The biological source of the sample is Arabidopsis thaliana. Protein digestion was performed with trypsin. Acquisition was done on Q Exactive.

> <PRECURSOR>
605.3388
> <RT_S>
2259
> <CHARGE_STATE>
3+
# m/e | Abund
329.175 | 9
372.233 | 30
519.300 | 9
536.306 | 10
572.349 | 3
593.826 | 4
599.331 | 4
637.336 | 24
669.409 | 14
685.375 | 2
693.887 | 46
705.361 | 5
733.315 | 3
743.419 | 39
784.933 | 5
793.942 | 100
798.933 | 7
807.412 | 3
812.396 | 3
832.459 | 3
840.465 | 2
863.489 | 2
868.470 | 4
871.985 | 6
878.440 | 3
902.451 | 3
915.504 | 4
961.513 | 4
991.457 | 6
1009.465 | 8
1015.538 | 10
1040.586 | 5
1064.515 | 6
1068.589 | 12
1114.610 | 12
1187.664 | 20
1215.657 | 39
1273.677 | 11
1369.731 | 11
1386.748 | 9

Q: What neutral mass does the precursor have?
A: 1812.995 Da, from (m/z − 1.00728) × 3.

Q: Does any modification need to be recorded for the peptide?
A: Yes. Modification(s): formylation on K2.

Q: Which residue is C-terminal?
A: K (lysine).

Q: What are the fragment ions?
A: 519.300 is y5; 705.361 is y6 +W; 915.504 is y8 +PL; 536.306 is y9 2+ +R; 593.826 is y10 2+ +D; 1273.677 is y11 +S; 637.336 is y11 2+; 1386.748 is y12 +I; 693.887 is y12 2+; 743.419 is y13 2+ +V; 793.942 is y14 2+ +T; 871.985 is y15 2+ +K[+27.9949]; 798.933 is b14 2+; 1369.731 is y12-NH3; 685.375 is y12-NH3 2+; 784.933 is y14-H2O 2+; 599.331 is precursor-H2O 3+

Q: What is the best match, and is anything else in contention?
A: AK[+27.9949]TVISDRPLWFPGAK, good